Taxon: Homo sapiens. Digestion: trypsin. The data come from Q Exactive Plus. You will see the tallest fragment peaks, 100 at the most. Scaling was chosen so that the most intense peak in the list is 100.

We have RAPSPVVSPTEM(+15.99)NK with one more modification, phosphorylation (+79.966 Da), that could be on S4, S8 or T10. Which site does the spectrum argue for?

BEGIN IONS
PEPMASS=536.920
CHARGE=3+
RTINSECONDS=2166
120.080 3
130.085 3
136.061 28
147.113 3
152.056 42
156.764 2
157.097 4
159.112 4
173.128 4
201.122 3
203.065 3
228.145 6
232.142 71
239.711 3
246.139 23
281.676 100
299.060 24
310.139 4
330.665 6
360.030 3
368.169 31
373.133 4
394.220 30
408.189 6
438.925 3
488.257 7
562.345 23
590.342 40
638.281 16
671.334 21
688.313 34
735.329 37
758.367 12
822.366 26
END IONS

Fits S4, not S8: b6+ at 688.313 and y7+ at 822.366. Take y6++ at 368.169, b6+ at 688.313 and y6+ at 735.329: this evidence fits S4 and not T10. The modification is located at S4, i.e. RAPS(+79.97)PVVSPTEM(+15.99)NK.

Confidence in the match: 99%
Marked peaks: y1-NH3+ = 130.09, y1+ = 147.11, b2+ = 228.15, b5-H3PO4++ = 246.14, y6++ = 368.17, b4-H3PO4+ = 394.22, y3+ = 408.19, b6-H3PO4+ = 590.34, y5+ = 638.28, y6-CH4SO+ = 671.33, b6+ = 688.31, y6+ = 735.33, y7-CH4SO+ = 758.37, y7+ = 822.37